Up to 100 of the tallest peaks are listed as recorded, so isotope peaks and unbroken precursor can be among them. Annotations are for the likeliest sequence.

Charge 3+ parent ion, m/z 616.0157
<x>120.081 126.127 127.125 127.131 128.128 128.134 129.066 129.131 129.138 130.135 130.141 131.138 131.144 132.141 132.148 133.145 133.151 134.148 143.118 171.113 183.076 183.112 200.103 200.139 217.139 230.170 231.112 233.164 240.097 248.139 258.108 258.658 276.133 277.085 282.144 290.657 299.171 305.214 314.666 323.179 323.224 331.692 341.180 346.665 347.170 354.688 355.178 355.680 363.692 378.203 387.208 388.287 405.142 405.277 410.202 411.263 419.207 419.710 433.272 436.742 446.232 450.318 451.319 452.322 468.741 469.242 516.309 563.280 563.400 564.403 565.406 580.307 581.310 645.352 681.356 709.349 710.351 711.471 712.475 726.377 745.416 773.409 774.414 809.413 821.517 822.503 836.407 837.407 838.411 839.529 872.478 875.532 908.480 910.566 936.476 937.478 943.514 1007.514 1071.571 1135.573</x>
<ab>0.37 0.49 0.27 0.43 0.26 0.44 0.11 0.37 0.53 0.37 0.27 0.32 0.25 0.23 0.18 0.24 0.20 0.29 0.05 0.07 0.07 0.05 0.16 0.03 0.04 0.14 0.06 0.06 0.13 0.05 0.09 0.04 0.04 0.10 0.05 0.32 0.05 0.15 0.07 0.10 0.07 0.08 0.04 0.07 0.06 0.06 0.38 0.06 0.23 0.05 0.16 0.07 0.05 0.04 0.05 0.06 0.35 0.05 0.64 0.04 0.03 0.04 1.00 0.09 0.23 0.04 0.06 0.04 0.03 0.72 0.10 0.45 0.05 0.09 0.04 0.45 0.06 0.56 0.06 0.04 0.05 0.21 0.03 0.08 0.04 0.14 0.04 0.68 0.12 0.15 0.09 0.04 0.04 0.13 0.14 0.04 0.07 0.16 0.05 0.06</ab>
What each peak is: 120.081 = Imm-F, 126.127 = tag reporter, 127.125 = tag reporter, 127.131 = tag reporter, 128.128 = tag reporter, 128.134 = tag reporter, 129.131 = tag reporter, 129.138 = tag reporter, 130.135 = tag reporter, 130.141 = tag reporter, 131.138 = tag reporter, 131.144 = tag reporter, 132.141 = tag reporter, 132.148 = tag reporter, 133.145 = tag reporter, 133.151 = tag reporter, 134.148 = tag reporter, 143.118 = internal VA-CO, 171.113 = internal VA, 200.103 = internal AQ, 240.097 = internal EQ-H2O, 248.139 = internal QF-CO, 258.108 = internal EQ, 276.133 = internal QF, 277.085 = internal M(ox)E, 299.171 = internal QVA, 305.214 = tag ion, 347.170 = internal AQF, 405.142 = internal M(ox)EQ, 405.277 = a1, 433.272 = b1, 451.319 = y1, 452.322 = y1 M+1, 516.309 = b2-CH4SO, 563.280 = b2-NH3, 564.403 = y2, 565.406 = y2 M+1, 580.307 = b2, 581.310 = b2 M+1, 645.352 = b3-CH4SO, 681.356 = a3, 709.349 = b3, 710.351 = b3 M+1, 711.471 = y3, 712.475 = y3 M+1, 773.409 = b4-CH4SO, 774.414 = b4-CH4SO M+1, 809.413 = a4, 821.517 = y4-H2O, 822.503 = y4-NH3, 837.407 = b4, 838.411 = b4 M+1, 839.529 = y4, 872.478 = b5-CH4SO, 908.480 = a5, 910.566 = y5, 936.476 = b5, 937.478 = b5 M+1, 943.514 = b6-CH4SO, 1007.514 = b6, 1071.571 = b7-CH4SO, 1135.573 = b7
Best match: (tmtpro)-QM(ox)EQVAQFLK(tmtpro), near certain, 99%
Monoisotopic mass: 1845.0316 Da
Error: -3.4 ppm
Bonds covered: 9 of 9
Neutral mass: 1845.025 Da

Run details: The analysed material came from Homo sapiens. Digested with trypsin. Fragmentation was carried out by HCD, with Orbitrap Exploris 480 as the instrument.